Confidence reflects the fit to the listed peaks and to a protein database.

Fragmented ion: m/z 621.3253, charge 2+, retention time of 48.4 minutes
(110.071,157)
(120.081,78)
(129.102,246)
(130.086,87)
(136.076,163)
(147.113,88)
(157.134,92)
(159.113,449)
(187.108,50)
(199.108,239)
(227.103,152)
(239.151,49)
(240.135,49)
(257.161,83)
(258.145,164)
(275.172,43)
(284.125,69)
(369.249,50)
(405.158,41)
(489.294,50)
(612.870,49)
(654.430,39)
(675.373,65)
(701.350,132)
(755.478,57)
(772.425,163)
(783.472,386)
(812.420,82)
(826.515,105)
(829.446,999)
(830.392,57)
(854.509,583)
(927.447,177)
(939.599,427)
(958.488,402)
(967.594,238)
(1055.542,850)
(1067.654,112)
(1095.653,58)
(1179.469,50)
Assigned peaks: [(147.11, "y1"), (489.29, "y3"), (675.37, "y4"), (772.43, "y5"), (829.45, "y6"), (958.49, "y7"), (1055.54, "y8"), (187.11, "b2"), (129.10, "y1-H2O"), (130.09, "y1-NH3"), (812.42, "y6-NH3"), (159.11, "a2"), (199.11, "internal PE-CO"), (227.10, "internal PE"), (284.13, "internal PEG")]
Top hit: SVPEGPWWRK, probability 99%
Modifications: none
Molecular formula: C59H84N16O14
Matched intensity: 54%
Bonds covered: 7 of 9
Protein: ATP-binding cassette sub-family G member 1 (ABCG1, P45844)
Position in protein: 85-94
Protein's organism: Homo sapiens
Order not shown by the fragments: S1-V2, W8-R9
Likely interfering peptide: ATIRVLEAIQK [z=2] - y2 275.17, b6 654.43, b7 783.47, b8 854.51, b9 967.59, b10 1095.65

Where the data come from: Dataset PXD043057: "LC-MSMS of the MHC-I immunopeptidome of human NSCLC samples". Organism(s): Homo sapiens. Experimental condition: material: lung tumor tissue; clinical group: non-small cell lung carcinoma; extract: MHC class I immunoprecipitation (W6/32), eluted peptides. No protease was used to prepare these peptides. Instrument = orbitrap.